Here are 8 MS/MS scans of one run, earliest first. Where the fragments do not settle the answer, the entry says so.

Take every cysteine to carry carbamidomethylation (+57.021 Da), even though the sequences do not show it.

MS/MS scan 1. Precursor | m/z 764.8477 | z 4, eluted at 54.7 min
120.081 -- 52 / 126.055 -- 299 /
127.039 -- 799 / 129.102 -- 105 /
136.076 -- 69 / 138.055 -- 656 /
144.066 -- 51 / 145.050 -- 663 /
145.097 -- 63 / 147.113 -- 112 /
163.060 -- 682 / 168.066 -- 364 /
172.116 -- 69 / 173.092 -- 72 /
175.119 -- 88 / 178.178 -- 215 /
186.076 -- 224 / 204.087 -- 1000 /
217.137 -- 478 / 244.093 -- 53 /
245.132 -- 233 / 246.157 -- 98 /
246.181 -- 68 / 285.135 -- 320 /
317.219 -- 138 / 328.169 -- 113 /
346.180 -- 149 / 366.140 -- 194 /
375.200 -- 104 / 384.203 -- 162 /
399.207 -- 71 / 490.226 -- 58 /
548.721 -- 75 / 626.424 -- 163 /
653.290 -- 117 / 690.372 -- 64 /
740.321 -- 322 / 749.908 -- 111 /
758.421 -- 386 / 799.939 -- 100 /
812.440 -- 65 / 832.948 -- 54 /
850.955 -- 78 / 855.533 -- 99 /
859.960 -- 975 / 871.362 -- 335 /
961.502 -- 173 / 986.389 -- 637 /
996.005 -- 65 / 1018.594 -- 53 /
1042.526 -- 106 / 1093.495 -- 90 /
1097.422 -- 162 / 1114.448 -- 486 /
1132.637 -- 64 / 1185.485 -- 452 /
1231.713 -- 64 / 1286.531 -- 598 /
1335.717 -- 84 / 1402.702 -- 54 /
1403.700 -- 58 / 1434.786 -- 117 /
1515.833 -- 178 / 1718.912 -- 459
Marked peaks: immonium F (120.081); y1-H2O (129.102); immonium Y (136.076); HexNAc fragment oxonium (138.055); HexNAc fragment oxonium (144.066); y1 (147.113); HexNAc-2H2O oxonium (168.066); HexNAc-H2O oxonium (186.076); HexNAc oxonium (204.087); y2 (246.181); b2 (285.135); y3 (317.219); HexHexNAc oxonium (366.140); b3 (384.203); y6 (626.424); Y0(2+) (758.421); y8 (855.533); Y1(2+) (859.960); Y2(2+) (961.502); y9 (1018.594); Y3(2+) (1042.526); y10 (1132.637); y11 (1231.713); Y0 (1515.833); Y1 (1718.912)
Candidate: FHVN[Glycan:HexNAc2Hex7]YTQPLVAVK [strong, 90%]
Mods: an N-glycan of composition HexNAc2Hex7 on N4; Backbone bonds with an ion: 8 of 12; Order not shown by the fragments: F1-H2, T6-Q7, P8-V10

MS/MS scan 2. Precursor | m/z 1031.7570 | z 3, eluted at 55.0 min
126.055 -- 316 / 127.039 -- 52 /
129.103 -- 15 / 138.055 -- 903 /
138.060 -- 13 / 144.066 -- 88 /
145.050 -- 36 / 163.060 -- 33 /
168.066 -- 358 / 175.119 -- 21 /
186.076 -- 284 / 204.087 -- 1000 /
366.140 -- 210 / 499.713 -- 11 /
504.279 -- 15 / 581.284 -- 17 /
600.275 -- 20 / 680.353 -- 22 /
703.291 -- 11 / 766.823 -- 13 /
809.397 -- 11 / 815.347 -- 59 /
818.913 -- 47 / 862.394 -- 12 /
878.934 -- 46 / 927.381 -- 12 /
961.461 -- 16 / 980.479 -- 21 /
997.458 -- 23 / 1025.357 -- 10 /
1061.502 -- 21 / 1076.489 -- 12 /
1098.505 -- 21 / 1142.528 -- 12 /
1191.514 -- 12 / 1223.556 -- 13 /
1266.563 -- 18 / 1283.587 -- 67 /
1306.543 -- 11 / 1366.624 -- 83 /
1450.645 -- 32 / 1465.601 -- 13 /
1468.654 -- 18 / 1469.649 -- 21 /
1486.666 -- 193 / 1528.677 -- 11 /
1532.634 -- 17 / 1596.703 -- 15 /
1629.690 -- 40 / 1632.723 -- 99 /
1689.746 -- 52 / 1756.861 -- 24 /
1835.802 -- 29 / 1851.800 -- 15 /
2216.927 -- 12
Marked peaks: HexNAc fragment oxonium (138.055); HexNAc fragment oxonium (144.066); HexNAc-2H2O oxonium (168.066); y1 (175.119); HexNAc-H2O oxonium (186.076); HexNAc oxonium (204.087); HexHexNAc oxonium (366.140); y4 (581.284); y5 (680.353); y6 (809.397); y8 (997.458); y9 (1098.505); Y0 (1283.587); Y1 (1486.666); Y1+Fuc (1632.723); Y2 (1689.746); Y2+Fuc (1835.802); Y3 (1851.800)
Candidate: N[Glycan:HexNAc5Hex4Fuc1]ATGMEVGWYR [strong, 90%]
Mods: an N-glycan of composition HexNAc5Hex4Fuc1 on N1; Backbone bonds with an ion: 6 of 10; Order not shown by the fragments: N1-A2, G4-M5, G8-Y10

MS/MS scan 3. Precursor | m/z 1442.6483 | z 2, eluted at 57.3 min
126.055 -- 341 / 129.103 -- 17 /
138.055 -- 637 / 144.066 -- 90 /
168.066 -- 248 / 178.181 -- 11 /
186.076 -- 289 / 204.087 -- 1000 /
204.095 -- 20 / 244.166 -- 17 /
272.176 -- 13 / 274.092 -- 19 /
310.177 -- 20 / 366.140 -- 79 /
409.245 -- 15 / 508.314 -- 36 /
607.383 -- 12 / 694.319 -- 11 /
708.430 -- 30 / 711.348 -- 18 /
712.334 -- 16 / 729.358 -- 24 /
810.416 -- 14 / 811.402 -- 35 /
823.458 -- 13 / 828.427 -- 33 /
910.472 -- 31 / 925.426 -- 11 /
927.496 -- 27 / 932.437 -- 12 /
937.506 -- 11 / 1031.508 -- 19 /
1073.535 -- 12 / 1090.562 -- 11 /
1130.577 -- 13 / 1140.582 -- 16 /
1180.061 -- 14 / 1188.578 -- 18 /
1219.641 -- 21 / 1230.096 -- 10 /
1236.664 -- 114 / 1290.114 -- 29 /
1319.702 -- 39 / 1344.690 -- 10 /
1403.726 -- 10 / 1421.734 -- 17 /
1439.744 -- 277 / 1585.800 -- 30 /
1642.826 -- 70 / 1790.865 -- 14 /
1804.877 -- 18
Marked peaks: y1-H2O (129.103); HexNAc fragment oxonium (138.055); HexNAc fragment oxonium (144.066); HexNAc-2H2O oxonium (168.066); HexNAc-H2O oxonium (186.076); HexNAc oxonium (204.087); a2 (272.176); y2 (310.177); HexHexNAc oxonium (366.140); y3 (409.245); y4 (508.314); y5 (607.383); y6 (708.430); b6-H2O (711.348); b6-NH3 (712.334); b6 (729.358); b7-H2O (810.416); b7-NH3 (811.402); y7 (823.458); b7 (828.427); b8-NH3 (910.472); b8 (927.496); y8 (937.506); b9-NH3 (1073.535); b9 (1090.562); Y0 (1236.664); Y1 (1439.744); Y1+Fuc (1585.800); Y2 (1642.826); Y3 (1804.877)
Candidate: WIN[Glycan:HexNAc5Hex3Fuc1]DTVVVYK [strong, 90%]
Mods: an N-glycan of composition HexNAc5Hex3Fuc1 on N3; Backbone bonds with an ion: 8 of 9; Order not shown by the fragments: W1-I2

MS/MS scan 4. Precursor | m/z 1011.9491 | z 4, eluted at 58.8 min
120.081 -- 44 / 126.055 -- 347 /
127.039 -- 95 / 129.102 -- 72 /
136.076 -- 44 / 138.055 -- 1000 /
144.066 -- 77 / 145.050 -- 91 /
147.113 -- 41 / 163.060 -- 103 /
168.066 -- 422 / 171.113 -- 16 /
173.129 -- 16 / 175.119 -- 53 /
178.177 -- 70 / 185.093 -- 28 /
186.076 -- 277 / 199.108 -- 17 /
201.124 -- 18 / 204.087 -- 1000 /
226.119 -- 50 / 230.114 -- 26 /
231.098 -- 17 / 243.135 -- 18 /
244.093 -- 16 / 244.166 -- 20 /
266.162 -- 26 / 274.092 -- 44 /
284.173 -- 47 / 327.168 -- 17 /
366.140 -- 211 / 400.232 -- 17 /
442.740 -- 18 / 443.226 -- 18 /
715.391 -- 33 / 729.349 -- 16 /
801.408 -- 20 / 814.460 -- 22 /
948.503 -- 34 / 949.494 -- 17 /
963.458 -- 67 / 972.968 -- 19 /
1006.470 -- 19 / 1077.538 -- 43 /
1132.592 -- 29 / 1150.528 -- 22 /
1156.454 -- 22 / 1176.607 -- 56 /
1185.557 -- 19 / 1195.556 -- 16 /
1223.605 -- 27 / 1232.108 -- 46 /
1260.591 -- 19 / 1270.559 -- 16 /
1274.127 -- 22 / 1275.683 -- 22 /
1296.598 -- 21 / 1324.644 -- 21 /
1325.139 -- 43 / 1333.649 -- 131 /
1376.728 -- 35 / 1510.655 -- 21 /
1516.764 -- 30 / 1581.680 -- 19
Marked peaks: immonium F (120.081); y1-H2O (129.102); HexNAc fragment oxonium (138.055); HexNAc fragment oxonium (144.066); y1 (147.113); HexNAc-2H2O oxonium (168.066); internal AV (171.113); HexNAc-H2O oxonium (186.076); HexNAc oxonium (204.087); internal ET (231.098); y2-H2O (266.162); y2 (284.173); HexHexNAc oxonium (366.140); y6 (715.391); y7 (814.460); Y0(2+) (1232.108); Y1(2+) (1333.649)
Candidate: FQN[Glycan:HexNAc3Hex6]SSFHVNSETGTLVFNAVHK [strong, 90%]
Mods: an N-glycan of composition HexNAc3Hex6 on N3; Backbone bonds with an ion: 4 of 21; Order not shown by the fragments: F1-L15, F17-V20

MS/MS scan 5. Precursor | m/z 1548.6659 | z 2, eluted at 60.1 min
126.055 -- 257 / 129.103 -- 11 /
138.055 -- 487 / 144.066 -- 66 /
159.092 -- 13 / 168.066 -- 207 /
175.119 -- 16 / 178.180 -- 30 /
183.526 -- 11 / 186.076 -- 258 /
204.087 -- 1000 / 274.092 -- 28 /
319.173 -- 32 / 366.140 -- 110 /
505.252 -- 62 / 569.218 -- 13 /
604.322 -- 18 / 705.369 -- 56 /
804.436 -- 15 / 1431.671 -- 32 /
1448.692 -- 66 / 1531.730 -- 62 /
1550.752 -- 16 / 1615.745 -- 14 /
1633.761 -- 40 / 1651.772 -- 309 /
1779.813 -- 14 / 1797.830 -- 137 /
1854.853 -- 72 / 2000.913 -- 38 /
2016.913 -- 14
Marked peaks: HexNAc fragment oxonium (138.055); HexNAc fragment oxonium (144.066); immonium W (159.092); HexNAc-2H2O oxonium (168.066); y1 (175.119); HexNAc-H2O oxonium (186.076); HexNAc oxonium (204.087); y3 (319.173); HexHexNAc oxonium (366.140); y4 (505.252); y5 (604.322); y6 (705.369); y7 (804.436); Y0 (1448.692); Y1 (1651.772); Y1+Fuc (1797.830); Y2 (1854.853); Y2+Fuc (2000.913); Y3 (2016.913)
Candidate: ETWNN[Glycan:HexNAc5Hex3Fuc1]VTVWGSR [strong, 90%]
Mods: an N-glycan of composition HexNAc5Hex3Fuc1 on N5; Backbone bonds with an ion: 6 of 11; Order not shown by the fragments: E1-N5, G10-S11

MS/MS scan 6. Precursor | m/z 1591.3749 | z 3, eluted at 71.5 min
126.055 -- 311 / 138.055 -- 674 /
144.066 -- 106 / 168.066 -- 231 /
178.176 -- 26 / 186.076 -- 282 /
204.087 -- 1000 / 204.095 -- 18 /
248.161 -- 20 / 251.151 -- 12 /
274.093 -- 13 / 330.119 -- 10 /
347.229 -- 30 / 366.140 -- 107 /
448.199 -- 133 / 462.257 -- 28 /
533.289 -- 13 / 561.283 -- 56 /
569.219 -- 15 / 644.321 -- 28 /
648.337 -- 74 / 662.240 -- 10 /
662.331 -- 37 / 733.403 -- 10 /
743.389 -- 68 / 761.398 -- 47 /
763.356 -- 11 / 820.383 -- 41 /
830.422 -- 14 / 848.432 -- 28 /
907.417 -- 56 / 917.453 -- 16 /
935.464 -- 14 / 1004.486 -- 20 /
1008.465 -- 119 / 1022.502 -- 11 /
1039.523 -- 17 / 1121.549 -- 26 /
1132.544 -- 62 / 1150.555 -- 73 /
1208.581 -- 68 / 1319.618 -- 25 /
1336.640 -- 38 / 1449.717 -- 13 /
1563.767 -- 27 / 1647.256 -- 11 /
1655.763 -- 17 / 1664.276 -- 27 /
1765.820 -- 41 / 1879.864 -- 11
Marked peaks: HexNAc fragment oxonium (138.055); HexNAc fragment oxonium (144.066); HexNAc-2H2O oxonium (168.066); HexNAc-H2O oxonium (186.076); HexNAc oxonium (204.087); y2 (248.161); internal HI (251.151); y3 (347.229); HexHexNAc oxonium (366.140); b3 (448.199); y4 (462.257); a4 (533.289); b4 (561.283); b5-H2O (644.321); y5 (648.337); b5 (662.331); a6 (733.403); b6-H2O (743.389); b6 (761.398); y6 (763.356); y7 (820.383); b7-H2O (830.422); b7 (848.432); y8 (907.417); b8-H2O (917.453); b8 (935.464); b9-H2O (1004.486); y9 (1008.465); b9 (1022.502); y10 (1121.549); b10-H2O (1132.544); b10 (1150.555); y11 (1208.581); y12-NH3 (1319.618); y12 (1336.640); y13 (1449.717); y14 (1563.767); Y0(2+) (1664.276); Y1(2+) (1765.820); y17 (1879.864)
Candidate: FYHITVSSSQPNSSNDNIQSITSGDWDVTK, glycosylated (about 1445 Da of glycan, composition uncertain) [strong, 90%]

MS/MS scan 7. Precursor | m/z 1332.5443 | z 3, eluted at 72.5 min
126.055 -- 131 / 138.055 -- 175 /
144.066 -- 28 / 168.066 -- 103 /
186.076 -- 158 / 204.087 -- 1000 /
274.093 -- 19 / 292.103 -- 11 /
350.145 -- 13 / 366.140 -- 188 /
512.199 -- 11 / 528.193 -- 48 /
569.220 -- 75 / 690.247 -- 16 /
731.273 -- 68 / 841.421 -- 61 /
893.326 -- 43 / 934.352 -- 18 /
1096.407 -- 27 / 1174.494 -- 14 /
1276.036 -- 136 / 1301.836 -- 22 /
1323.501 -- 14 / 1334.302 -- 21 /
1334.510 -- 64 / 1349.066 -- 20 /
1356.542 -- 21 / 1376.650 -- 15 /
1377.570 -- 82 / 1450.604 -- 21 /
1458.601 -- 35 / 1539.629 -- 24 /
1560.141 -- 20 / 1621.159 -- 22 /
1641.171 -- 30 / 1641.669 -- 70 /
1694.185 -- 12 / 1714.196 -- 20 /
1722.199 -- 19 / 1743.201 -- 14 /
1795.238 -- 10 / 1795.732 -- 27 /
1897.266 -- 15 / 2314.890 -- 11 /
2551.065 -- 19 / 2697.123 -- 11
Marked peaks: none
Candidate: none found

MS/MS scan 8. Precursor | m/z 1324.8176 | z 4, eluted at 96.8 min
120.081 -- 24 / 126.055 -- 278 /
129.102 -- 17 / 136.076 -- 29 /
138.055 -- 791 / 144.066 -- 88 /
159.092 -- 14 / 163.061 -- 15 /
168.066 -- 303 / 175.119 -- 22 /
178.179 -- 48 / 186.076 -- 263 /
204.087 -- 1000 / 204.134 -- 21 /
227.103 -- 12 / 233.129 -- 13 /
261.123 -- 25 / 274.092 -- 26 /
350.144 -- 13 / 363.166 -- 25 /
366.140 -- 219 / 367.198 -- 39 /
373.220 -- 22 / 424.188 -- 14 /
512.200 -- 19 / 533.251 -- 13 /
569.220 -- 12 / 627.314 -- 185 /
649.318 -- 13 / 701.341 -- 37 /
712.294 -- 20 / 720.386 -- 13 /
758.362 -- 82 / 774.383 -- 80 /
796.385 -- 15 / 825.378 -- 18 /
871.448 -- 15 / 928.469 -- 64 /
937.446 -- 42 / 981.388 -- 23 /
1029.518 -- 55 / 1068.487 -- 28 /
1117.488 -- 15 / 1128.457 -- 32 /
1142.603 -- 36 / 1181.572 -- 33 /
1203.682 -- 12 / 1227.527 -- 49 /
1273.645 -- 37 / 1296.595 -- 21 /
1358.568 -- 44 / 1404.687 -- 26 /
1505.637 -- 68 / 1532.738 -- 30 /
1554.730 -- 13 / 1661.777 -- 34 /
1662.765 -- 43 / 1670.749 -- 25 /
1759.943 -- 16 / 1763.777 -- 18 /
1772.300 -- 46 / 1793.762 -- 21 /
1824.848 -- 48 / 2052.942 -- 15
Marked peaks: immonium F (120.081); y1-H2O (129.102); immonium Y (136.076); HexNAc fragment oxonium (138.055); HexNAc fragment oxonium (144.066); HexNAc-2H2O oxonium (168.066); HexNAc-H2O oxonium (186.076); HexNAc oxonium (204.087); y2 (204.134); internal PY-CO (233.129); internal PY (261.123); HexHexNAc oxonium (366.140); y3 (367.198); internal PYY (424.188); HexHexNAcFuc oxonium (512.200); y5 (627.314); y6 (774.383); y7 (937.446); b9 (981.388); y8 (1068.487); b10 (1128.457); y9 (1181.572); b11 (1227.527); y10 (1296.595); b12 (1358.568); b13 (1505.637); Y0(2+) (1670.749); Y1(2+) (1772.300)
Candidate: DEDAENLGHFVMFPANGSIDLMYFPYYGK, glycosylated (about 1956 Da of glycan, composition uncertain) [strong, 90%]

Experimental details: Sample conditions: organism: Mus musculus; material: brain; treatment: untreated; extract: MAX glycopeptide enrichment. The peptides come from proteins digested with trypsin. Acquisition details: instrument Orbitrap Fusion Lumos, fragmentation HCD.